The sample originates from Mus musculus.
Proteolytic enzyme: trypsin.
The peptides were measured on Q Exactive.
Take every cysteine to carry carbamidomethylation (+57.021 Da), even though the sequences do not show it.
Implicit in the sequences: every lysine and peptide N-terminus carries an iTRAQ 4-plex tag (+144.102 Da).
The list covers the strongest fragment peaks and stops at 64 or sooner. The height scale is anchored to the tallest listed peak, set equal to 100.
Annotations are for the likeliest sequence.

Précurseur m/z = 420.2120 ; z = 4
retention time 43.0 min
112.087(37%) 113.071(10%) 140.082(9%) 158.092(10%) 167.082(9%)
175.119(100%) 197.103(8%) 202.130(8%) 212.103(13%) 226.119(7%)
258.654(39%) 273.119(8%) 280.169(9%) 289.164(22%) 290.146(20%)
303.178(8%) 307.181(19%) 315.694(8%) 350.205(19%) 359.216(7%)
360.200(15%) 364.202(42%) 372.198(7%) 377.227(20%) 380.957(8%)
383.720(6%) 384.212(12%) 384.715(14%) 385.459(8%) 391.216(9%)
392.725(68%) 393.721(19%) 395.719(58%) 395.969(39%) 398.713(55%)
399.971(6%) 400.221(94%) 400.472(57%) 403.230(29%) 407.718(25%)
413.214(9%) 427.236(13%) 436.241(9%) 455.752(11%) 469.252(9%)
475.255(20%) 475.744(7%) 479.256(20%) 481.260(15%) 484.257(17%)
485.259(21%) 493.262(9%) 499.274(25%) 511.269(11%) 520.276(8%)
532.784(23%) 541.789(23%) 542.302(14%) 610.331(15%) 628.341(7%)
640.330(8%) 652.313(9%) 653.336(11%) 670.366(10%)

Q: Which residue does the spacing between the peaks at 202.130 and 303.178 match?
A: The separation is 101.048, consistent with threonine (T) at residue mass 101.048.

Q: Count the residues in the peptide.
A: A total of 13 residues.

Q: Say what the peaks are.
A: {"y1 +R": 175.12, "y2 +D": 290.15, "y3 +L": 403.23, "y4++ +R": 280.17, "y6++ +PQ": 392.73, "b1 +G": 202.13, "b2 +T": 303.18, "b3 +G": 360.20, "b4++ +R": 258.65, "b5++ +P": 307.18, "b6++ +N": 364.20, "y1-NH3": 158.09, "y2-NH3": 273.12, "y4-NH3": 542.30, "y5-NH3": 670.37, "y6-H2O++": 383.72, "y6-NH3++": 384.21, "y7-H3PO4++": 427.24, "y8-H3PO4++": 484.26, "y9-H3PO4++": 532.78, "b4-NH3": 499.27, "b7-H3PO4++": 398.71, "b9-H3PO4++": 511.27, "prec-H3PO4++++": 395.72, "int(PN)": 212.10, "int(PQ)": 226.12, "int(PQRLD)": 610.33, "immonium R-NH3": 112.09, "prec-H3PO4++++ M+1": 395.97}

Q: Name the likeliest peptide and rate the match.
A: GTGRPNS[Phospho]PQRLDR (very strong)

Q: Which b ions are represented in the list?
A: b1, b2, b3, b4, b5 and b6.

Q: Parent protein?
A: CD2 antigen cytoplasmic tail-binding protein 2 (Cd2bp2, Q9CWK3), residues 190 to 202.